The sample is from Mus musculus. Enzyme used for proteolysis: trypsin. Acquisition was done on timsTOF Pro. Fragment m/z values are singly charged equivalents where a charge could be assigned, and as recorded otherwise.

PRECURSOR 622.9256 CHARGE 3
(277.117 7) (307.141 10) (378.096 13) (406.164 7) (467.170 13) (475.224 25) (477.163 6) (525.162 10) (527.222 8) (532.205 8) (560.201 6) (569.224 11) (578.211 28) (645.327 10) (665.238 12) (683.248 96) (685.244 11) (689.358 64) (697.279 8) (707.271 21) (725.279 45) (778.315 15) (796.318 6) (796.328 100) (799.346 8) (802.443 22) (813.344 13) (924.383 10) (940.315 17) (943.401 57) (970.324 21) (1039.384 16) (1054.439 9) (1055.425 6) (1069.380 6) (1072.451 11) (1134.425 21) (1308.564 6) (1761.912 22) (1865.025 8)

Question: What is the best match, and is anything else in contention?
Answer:
- TVM(ox)DDFAQFLDTC(cam)C(cam)K | 99%

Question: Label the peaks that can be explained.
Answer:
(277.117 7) [?] (307.141 10) [y2] (378.096 13) [internal M(ox)DD] (406.164 7) [?] (467.170 13) [y3] (475.224 25) [?] (477.163 6) [internal VM(ox)DD] (525.162 10) [internal M(ox)DDF] (527.222 8) [y8-18^2] (532.205 8) [?] (560.201 6) [b5-18] (569.224 11) [?] (578.211 28) [b5] (645.327 10) [?] (665.238 12) [y5-18] (683.248 96) [y5] (685.244 11) [?] (689.358 64) [?] (697.279 8) [a6] (707.271 21) [b6-18] (725.279 45) [b6] (778.315 15) [b7-18] (796.318 6) [b7] (796.328 100) [y6] (799.346 8) [?] (802.443 22) [?] (813.344 13) [?] (924.383 10) [b8] (940.315 17) [?] (943.401 57) [y7] (970.324 21) [?] (1039.384 16) [?] (1054.439 9) [?] (1055.425 6) [?] (1069.380 6) [?] (1072.451 11) [?] (1134.425 21) [?] (1308.564 6) [?] (1761.912 22) [?] (1865.025 8) [?]

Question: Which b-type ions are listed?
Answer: b5, b6, b7 and b8.

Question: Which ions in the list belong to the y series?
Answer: y2, y3, y5, y6 and y7.

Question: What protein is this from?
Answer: Albumin (Alb, P07724), residues 570 to 584.